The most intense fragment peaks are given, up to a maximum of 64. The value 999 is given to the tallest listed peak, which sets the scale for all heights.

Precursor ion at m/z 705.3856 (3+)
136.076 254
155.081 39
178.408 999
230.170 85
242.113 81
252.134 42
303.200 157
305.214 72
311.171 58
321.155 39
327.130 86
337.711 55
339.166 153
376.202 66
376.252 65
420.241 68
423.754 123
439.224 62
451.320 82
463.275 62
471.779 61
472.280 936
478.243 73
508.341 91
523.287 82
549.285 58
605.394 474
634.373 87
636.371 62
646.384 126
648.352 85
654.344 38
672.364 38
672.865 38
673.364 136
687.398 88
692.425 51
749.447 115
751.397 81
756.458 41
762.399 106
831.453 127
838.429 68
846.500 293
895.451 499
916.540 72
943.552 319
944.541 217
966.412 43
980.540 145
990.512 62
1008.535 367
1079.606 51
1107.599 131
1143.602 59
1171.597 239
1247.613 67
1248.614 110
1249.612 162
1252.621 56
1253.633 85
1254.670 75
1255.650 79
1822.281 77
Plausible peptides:
- [TMTpro]-AM[Oxidation]LDSGIYPPGSPGK[TMTpro] | very high, 99%
PTMs: a TMTpro tag on the N-terminus, oxidation on M2 and a TMTpro tag on K15; Calculated mass: 2113.1375 Da; Mass error: -1.2 ppm; Intensity explained: 63%; Cleavages seen: 14 of 14; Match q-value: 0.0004; Protein: SNARE-associated protein Snapin (SNAPIN, O95295); Residues: 122-136; Taxon: Homo sapiens; Observed mass: 2113.135 Da; Order not fixed by the main ion series: none
Interpreted peaks:
y1 +K[TMTpro]	451.320
y2 +G	508.341
y3 +P	605.394
y3(2+)	303.200
y4 +S	692.425
y5 +G	749.447
y6 +P	846.500
y6(2+)	423.754
y7 +P	943.552
y7(2+)	472.280
b1 +[TMTpro]-A	376.252
b2 +M[Oxidation]	523.287
b3 +L	636.371
b4 +D	751.397
b5 +S	838.429
b6 +G	895.451
b7 +I	1008.535
b8 +Y	1171.597
y4-H2O(2+)	337.711
y7-H2O(2+)	463.275
b4-CH4SO	687.398
b6-CH4SO	831.453
b7-CH4SO	944.541
b8-CH4SO	1107.599
a7	980.540
a8	1143.602
int. PG	155.081
int. PGS	242.113
int. PPG	252.134
int. PPGS	339.166
immonium Y	136.076
tag ion	305.214

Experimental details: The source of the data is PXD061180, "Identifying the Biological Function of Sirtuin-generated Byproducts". Sample from Homo sapiens. Sample conditions: strain: HCT116; material: cell lysate; extract: soluble fraction after 48-58 °C heat gradient; multiplexed treatments: water control, O-acetyl-ADP-ribose, ADP-ribose, nicotinamide, NAD, AMP (1 mM each). Enzymatic digestion was performed using trypsin. Instrument: Orbitrap Fusion Lumos, HCD.